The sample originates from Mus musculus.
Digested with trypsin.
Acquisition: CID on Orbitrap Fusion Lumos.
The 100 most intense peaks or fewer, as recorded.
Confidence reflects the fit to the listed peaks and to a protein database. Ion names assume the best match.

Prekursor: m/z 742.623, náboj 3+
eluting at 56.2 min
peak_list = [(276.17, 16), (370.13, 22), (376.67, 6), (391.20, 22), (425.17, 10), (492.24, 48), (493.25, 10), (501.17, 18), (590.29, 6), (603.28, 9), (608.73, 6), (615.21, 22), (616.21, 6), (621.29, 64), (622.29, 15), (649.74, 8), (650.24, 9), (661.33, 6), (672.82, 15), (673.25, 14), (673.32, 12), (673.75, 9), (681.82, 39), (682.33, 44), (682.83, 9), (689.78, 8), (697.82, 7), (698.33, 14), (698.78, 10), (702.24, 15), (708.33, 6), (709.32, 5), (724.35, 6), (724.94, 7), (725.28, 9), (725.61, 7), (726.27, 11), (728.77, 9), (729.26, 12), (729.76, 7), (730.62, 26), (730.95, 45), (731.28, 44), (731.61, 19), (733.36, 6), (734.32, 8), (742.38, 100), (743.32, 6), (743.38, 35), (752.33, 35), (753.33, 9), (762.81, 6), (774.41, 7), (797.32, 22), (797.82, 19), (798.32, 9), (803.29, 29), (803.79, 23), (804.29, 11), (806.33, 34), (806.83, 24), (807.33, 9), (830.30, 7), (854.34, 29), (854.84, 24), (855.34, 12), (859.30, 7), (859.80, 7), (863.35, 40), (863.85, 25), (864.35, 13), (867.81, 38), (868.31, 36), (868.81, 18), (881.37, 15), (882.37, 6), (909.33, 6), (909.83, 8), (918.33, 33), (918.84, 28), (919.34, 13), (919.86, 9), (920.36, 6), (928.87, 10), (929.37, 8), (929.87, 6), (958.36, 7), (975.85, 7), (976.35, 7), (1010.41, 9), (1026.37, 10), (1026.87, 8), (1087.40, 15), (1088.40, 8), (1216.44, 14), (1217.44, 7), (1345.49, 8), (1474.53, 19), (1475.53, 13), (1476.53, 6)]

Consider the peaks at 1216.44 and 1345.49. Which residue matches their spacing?
Difference 129.05, in line with glutamate (E) (residue mass 129.04).

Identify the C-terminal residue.
The residue is arginine (R).

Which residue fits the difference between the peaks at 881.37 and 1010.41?
The step is 129.04; glutamate (E) has residue mass 129.04 and matches it.

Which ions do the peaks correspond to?
y5 (621.29), y4 (492.24), y14²⁺ (863.35), y6 (752.33), y13²⁺ (806.33), y14-H2O²⁺ (854.34), y14²⁺ iso1 (863.85), y13²⁺ iso1 (806.83), y14-H2O²⁺ iso1 (854.84), y3 (391.20), b3 (370.13), y13-H2O²⁺ (797.32), b5 (615.21), b12 (1474.53), y13-H2O²⁺ iso1 (797.82), b4 (501.17), y2 (276.17), b9 (1087.40), b6 (702.24), y5 iso1 (622.29), y7 (881.37), b10 (1216.44), b12 iso1 (1475.53), y14²⁺ iso2 (864.35), y14-H2O²⁺ iso2 (855.34), y15²⁺ (928.87), y11²⁺ (698.78), y4 iso1 (493.25), y6 iso1 (753.33), y15-H2O²⁺ (919.86), y13²⁺ iso2 (807.33), y8 (1010.41), y5-H2O (603.28), y13-H2O²⁺ iso2 (798.32), y11-H2O²⁺ (689.78), y15²⁺ iso1 (929.37), b9 iso1 (1088.40), y6-H2O (734.32), b11 (1345.49), b8 (958.36), b7 (830.30), b10 iso1 (1217.44), y15-H2O²⁺ iso1 (920.36), y6²⁺ (376.67), b5 iso1 (616.21), y12²⁺ (762.81), y15²⁺ iso2 (929.87), y7 iso1 (882.37), b12 iso2 (1476.53)

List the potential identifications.
[-17.0265]-QEEMNSQQEEEEMETDTR
Estimated probability: 0.99

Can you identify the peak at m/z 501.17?
The peak at m/z 501.17 is assigned to b4, which represents the first 4 residues (QEEM), charge 1+.

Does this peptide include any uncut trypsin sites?
The peptide contains none.

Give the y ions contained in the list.
y2, y3, y4, y5, y6, y7, y8, y11, y12, y13, y14 and y15.

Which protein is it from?
Splicing factor 3B subunit 2 (Sf3b2, Q3UJB0), residues 267 to 284.